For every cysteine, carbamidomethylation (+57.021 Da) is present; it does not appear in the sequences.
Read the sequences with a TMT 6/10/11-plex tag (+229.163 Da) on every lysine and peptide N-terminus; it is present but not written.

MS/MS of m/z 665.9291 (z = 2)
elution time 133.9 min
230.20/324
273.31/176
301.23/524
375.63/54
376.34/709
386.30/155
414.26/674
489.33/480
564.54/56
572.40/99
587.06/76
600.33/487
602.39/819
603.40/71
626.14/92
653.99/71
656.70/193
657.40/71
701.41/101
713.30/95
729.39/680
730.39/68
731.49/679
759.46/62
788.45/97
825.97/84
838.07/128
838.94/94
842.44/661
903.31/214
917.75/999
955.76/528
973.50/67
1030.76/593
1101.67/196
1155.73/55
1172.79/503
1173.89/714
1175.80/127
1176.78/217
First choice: ALWELIK
Assignment confidence: 99%
Mods: only the fixed ones
Molecular formula: C59[13C]8H109N11[15N]2O14
Error: +0.8 ppm
Intensity explained: 68%
Bonds covered: 6 of 6
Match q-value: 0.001
Protein match: ATP-binding cassette sub-family A member 1 (PAPYR_655, A0ABQ8UU58)
Species: Paratrimastix pyriformis
Measured neutral mass: 1329.844 Da
Fragment ions: 917.75: y(5), 602.39: y(3), 376.34: y(1), 729.39: b(4), 731.49: y(4), 414.26: b(2), 842.44: b(5), 1030.76: y(6), 301.23: b(1), 600.33: b(3), 489.33: y(2), 656.70: precursor-H2O 2+, 273.31: a(1), 386.30: a(2), 701.41: a(4), 572.40: a(3), 603.40: y(3) 13C, 730.39: b(4) 13C

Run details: The biological source of the sample is Paratrimastix pyriformis. Experimental condition: material: cells; tmt channels: differential centrifugation subcellular fractions (LOPIT). Digestion protease: trypsin. MS instrument: Orbitrap Fusion | fragmentation: CID. Low-resolution MS/MS; allow 0.5 m/z on fragment masses.